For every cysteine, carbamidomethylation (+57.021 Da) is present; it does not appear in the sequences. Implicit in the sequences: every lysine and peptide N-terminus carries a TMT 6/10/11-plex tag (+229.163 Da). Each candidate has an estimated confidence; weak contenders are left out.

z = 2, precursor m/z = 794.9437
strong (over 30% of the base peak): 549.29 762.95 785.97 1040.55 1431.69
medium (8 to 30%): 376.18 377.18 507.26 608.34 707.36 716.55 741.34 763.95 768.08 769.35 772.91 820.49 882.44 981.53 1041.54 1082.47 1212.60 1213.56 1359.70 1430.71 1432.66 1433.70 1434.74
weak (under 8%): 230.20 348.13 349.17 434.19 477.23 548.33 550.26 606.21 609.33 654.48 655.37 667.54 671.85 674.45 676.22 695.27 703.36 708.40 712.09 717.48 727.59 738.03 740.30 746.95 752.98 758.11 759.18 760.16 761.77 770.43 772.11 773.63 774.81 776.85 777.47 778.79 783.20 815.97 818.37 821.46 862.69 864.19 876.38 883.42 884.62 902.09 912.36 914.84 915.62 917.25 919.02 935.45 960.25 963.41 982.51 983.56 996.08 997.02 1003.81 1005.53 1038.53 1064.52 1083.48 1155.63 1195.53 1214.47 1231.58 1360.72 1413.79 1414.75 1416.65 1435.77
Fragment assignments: 376.18 y1 +K, 507.26 y2 +M, 608.34 y3 +T, 707.36 y4 +V, 820.49 y5 +I, 1040.55 y7 +GY, 1155.63 y8 +D, 1212.60 y9 +G, 377.18 b1 +F, 434.19 b2 +G, 549.29 b3 +D, 606.21 b4 +G, 769.35 b5 +Y, 882.44 b6 +I, 981.53 b7 +V, 1082.47 b8 +T, 1213.56 b9 +M, 963.41 b7-H2O, 1064.52 b8-H2O, 349.17 a1, 741.34 a5, 785.97 precursor-H2O^2, 550.26 b3 M+1, 609.33 y3 M+1, 708.40 y4 M+1, 770.43 b5 M+1, 821.46 y5 M+1, 883.42 b6 M+1, 982.51 b7 M+1, 1041.54 y7 M+1, 1083.48 b8 M+1, 1214.47 b9 M+1
Sequences that fit:
- FGDGYIVTMK - 99%
Theoretical neutral mass: 1587.8736 Da
Precursor mass error: -0.5 ppm
Explained intensity: 56%
Bonds covered: 9 of 9
Organism: Mus musculus
Precursor neutral mass: 1587.873 Da

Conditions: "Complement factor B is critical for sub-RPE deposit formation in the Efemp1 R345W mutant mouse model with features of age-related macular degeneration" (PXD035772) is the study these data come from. The sample comes from Mus musculus. Peptides were generated by digestion with trypsin. The spectra come from Orbitrap Fusion Lumos, and fragmentation was by CID. Fragment masses are of low resolution, good to about 0.5 m/z.